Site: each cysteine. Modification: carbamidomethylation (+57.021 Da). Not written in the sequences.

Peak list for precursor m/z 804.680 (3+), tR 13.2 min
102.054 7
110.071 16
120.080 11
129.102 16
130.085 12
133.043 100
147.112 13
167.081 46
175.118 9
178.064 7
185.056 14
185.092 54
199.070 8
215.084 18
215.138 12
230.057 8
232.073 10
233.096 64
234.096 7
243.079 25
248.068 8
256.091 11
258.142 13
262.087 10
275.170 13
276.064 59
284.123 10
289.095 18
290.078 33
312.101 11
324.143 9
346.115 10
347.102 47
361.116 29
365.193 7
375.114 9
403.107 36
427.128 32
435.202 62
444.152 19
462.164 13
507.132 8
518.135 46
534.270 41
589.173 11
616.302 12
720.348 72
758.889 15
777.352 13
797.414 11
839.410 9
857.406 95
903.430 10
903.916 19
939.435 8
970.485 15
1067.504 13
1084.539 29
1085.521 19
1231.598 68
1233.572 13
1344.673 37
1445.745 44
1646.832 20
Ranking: {"EMCDACEATLFNIHWVCQK": "confident, 99%"}
Elemental formula: C102H154N28O32S4 | Calculated mass: 2411.0167 Da | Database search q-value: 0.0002
Interpreted peaks: a1 102.054; imm. H 110.071; imm. F 120.080; y1-H2O 129.102; y1-NH3 130.085; imm. C(cam) 133.043; y1 147.112; internal TL 215.138; internal AC 232.073; a2 233.096; b2-H2O 243.079; internal CD-CO 248.068; y2-NH3 258.142; internal CE-CO 262.087; y2 275.170; internal CD 276.064; internal CQ 289.095; internal CE 290.078; internal HW 324.143; internal CDA 347.102; internal ACE 361.116; internal NIH 365.193; b3-H2O 403.107; y3 435.202; internal CEAT 462.164; internal CDAC 507.132; b4-H2O 518.135; y4 534.270; b5-H2O 589.173; y9++ 616.302; y5 720.348; y12++ 758.889; y6 857.406; y14++ 903.430; y7 970.485; y8-NH3 1067.504; y8 1084.539; y9 1231.598; y10 1344.673; y11 1445.745

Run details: Conditions of this sample: material: cells. Digestion was done with trypsin. MS/MS acquired on Orbitrap Fusion Lumos.